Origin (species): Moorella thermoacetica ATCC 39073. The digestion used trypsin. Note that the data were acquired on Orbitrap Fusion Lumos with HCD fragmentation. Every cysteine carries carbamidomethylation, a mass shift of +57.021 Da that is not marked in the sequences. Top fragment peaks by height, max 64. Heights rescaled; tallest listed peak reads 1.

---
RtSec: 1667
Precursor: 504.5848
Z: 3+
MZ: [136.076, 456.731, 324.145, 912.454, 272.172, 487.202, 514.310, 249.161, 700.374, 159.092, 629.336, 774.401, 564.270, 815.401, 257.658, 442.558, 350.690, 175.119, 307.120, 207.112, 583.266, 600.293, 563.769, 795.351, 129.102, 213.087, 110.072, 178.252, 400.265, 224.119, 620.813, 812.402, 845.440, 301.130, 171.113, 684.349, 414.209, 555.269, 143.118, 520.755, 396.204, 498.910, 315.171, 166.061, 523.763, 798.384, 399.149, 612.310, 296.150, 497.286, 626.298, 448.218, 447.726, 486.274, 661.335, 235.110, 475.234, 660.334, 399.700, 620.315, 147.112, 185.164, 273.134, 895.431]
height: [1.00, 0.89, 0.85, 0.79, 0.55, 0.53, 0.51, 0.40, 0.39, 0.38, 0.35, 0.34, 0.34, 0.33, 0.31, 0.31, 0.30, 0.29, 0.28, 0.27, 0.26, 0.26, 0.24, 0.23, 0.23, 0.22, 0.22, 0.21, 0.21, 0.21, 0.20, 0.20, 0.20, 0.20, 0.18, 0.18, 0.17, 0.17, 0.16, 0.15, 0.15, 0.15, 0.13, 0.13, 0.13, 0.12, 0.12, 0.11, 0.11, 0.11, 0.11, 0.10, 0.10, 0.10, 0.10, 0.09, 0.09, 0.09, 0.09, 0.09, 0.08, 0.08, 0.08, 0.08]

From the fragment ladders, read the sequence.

Since the precursor at m/z 504.5848 has charge 3+, its neutral mass is 1510.733 Da.

Start at 19.018 (water plus a proton) and follow the y series from the C-terminus:
y1 175.119: +156.101 = R
y2 272.172: +97.053 = P
y3 400.265: +128.093 = K
y4 514.310: +114.045 = N
y5 629.336: +115.026 = D
y6 700.374: +71.038 = A
y7 815.401: +115.027 = D
y8 912.454: +97.053 = P
From the end of the y ladder to the whole peptide (MH+): 599.29 = an unresolved gap

The b series is read from the N-terminus and starts from a proton (1.007):
b2 324.145: +323.138 = a gap that fits H + W (order open)
b4 600.293: +276.148 = a gap that fits L/I + Y (order open)

Combined: [323.138 Da][276.148 Da]PDADNKPR. These steps give only the mass of each gap.

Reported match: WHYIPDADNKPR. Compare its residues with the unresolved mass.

323.138 = WH (calculated 323.138)
276.148 = YI (calculated 276.147)
Whole peptide: calculated 1510.732 Da, measured 1510.733.

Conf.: 99%
Assignments:
m/z 110.072: imm H
m/z 136.076: imm Y
m/z 159.092: imm W
m/z 175.119: y(1)
m/z 213.087: PD internal
m/z 257.658: y(4) 2+
m/z 272.172: y(2)
m/z 273.134: HY-CO internal
m/z 296.150: a(2)
m/z 301.130: HY internal
m/z 315.171: y(5) 2+
m/z 324.145: b(2)
m/z 350.690: y(6) 2+
m/z 399.149: PDAD internal
m/z 400.265: y(3)
m/z 442.558: y(11) 3+
m/z 447.726: y(8)-H2O 2+
m/z 448.218: y(8)-NH3 2+
m/z 456.731: y(8) 2+
m/z 497.286: y(4)-NH3
m/z 498.910: p-NH3 3+
m/z 514.310: y(4)
m/z 600.293: b(4)
m/z 612.310: y(5)-NH3
m/z 629.336: y(5)
m/z 700.374: y(6)
m/z 815.401: y(7)
m/z 895.431: y(8)-NH3
m/z 912.454: y(8)